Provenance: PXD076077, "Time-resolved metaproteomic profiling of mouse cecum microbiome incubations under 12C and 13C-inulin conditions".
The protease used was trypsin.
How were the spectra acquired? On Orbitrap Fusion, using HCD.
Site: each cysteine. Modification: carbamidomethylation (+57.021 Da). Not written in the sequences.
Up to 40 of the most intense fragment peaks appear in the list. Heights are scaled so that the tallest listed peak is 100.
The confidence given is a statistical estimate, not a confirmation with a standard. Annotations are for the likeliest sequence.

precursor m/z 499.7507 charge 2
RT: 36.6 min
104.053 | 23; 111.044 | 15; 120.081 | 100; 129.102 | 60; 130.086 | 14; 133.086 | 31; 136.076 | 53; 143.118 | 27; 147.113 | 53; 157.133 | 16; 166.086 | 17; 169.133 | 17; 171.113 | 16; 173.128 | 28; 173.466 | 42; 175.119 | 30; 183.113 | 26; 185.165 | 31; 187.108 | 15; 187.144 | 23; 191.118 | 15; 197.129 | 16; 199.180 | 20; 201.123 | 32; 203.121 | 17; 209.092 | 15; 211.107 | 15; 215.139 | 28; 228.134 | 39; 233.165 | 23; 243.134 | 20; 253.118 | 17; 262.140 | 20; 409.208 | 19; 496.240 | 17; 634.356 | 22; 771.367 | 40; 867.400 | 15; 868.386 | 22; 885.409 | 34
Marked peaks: imm. F at 120.081, y1-H2O at 129.102, y1-NH3 at 130.086, y1 at 147.113, b2-NH3 at 211.107, b2 at 228.134, y2 at 262.140, y3 at 409.208, y6 at 771.367, y7-H2O at 867.400, y7-NH3 at 868.386, y7 at 885.409
Interpretation: LNTNFFDK - 99%
PTMs: none | Precursor mass error: -0.0 ppm | Bond coverage: 5 of 7 | Neutral mass: 997.487 Da | Order taken from the database: T3-F5